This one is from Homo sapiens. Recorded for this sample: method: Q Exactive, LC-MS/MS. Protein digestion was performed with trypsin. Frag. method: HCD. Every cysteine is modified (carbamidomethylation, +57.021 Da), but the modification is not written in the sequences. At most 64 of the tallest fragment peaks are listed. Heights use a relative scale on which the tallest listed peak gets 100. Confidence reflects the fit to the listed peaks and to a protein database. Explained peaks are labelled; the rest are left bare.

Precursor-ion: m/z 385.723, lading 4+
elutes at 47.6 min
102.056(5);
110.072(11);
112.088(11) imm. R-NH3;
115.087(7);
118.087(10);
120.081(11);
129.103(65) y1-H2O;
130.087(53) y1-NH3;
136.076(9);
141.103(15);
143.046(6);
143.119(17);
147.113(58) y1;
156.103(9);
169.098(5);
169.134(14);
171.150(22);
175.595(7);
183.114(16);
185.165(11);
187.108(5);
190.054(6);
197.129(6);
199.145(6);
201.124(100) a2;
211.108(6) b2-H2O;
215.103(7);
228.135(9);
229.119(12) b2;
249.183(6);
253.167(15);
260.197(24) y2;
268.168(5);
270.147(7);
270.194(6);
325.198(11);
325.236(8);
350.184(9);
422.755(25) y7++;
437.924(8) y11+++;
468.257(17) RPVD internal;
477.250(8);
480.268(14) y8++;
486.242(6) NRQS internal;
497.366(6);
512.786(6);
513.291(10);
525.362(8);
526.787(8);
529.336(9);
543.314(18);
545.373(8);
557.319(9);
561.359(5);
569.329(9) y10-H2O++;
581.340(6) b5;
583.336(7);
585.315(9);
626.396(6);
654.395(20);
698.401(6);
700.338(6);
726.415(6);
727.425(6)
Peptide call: DLRPVDNRQSVLK
Conf.: 0.90
PTMs: none
Chemical formula: C65H114N22O21
Intensity explained: 49%
Bonds covered: 5 of 12
Protein: Exosome RNA helicase MTR4 (MTREX, P42285)
Species: Homo sapiens
Measured neutral mass: 1538.863 Da
Residues whose order the peaks leave open: D1-L2, R3-V5, N7-V11